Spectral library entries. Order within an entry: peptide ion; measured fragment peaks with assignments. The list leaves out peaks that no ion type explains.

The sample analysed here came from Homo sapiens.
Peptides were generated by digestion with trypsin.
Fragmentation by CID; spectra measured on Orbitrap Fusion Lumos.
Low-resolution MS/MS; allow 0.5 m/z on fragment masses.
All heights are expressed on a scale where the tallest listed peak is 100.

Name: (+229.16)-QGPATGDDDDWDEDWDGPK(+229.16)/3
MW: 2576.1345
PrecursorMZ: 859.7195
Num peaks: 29
358.16 15 b1
376.26 13 y1
473.35 56 y2
530.36 100 y3
531.20 9 y3 13C
583.28 33 b4
627.30 20 y4-H2O
645.36 83 y4
684.38 28 b5
694.33 11 b11++
742.96 9 b12-H2O++
751.84 9 b12++
816.44 17 b13++
831.45 27 y5
873.91 13 b14++
946.49 22 y6
957.82 8 b15-H2O++
966.94 70 b15++
1015.45 16 b16-H2O++
1024.43 23 b16++ or y16-H2O++
1043.98 17 b17-H2O++
1052.91 49 b17++
1086.42 9 b9
1190.51 11 y8
1201.49 29 b10
1387.56 39 b11
1502.62 11 b12
1631.60 16 b13
1746.56 30 b14
Certainty: 99%